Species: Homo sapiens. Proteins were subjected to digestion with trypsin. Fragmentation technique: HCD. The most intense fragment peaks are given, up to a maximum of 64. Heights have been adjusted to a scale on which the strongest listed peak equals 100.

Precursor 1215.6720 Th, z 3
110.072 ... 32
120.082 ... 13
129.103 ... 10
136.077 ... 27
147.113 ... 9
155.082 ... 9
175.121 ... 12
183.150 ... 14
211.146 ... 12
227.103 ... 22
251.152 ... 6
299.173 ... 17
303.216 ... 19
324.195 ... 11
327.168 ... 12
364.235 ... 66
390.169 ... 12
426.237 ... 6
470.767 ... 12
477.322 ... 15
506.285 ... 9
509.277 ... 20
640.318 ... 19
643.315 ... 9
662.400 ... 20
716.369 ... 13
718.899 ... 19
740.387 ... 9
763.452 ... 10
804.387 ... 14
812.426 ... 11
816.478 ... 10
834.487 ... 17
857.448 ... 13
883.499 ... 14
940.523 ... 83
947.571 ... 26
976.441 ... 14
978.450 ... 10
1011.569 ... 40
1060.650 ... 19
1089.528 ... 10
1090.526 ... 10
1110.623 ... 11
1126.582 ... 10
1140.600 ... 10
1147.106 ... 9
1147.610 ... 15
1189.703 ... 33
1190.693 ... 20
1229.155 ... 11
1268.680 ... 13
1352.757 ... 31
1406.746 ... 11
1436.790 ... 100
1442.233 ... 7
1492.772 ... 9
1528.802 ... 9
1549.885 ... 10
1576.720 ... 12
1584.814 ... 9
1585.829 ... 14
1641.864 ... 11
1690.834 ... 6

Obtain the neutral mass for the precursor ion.
(m/z − 1.00728) × 3 = 3643.994 Da.

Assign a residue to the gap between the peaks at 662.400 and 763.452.
The step is 101.052; threonine (T) has residue mass 101.048 and matches it.

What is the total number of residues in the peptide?
The peptide is 35 residues long.

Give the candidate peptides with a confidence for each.
LLHINATALLEYPEYSGPLLPASAVAPGPSALDRK
Confidence: 0.99
Also possible: nothing close

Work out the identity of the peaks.
imm H at 110.07; y(1)-H2O at 129.10; imm Y at 136.08; y(1) at 147.11; int(GP) at 155.08; int(PL-CO) at 183.15; int(PL) at 211.15; int(PE) at 227.10; int(LH) at 251.15; int(INA) at 299.17; y(2) at 303.22; int(PASA) at 327.17; b(3) at 364.24; int(EYP) at 390.17; int(PASAV) at 426.24; y(9)++ at 470.77; b(4) at 477.32; y(10)++ at 506.29; b(6) at 662.40; y(15)++ at 718.90; b(7) at 763.45; b(8)-H2O at 816.48; b(8) at 834.49; y(9) at 940.52; b(9) at 947.57; y(10) at 1011.57; b(10) at 1060.65; y(11) at 1110.62; y(23)++ at 1147.11; y(23)++ isotope at 1147.61; b(11) at 1189.70; y(13) at 1268.68; b(12) at 1352.76; y(15) at 1436.79; y(16) at 1549.89; y(31)++ at 1584.81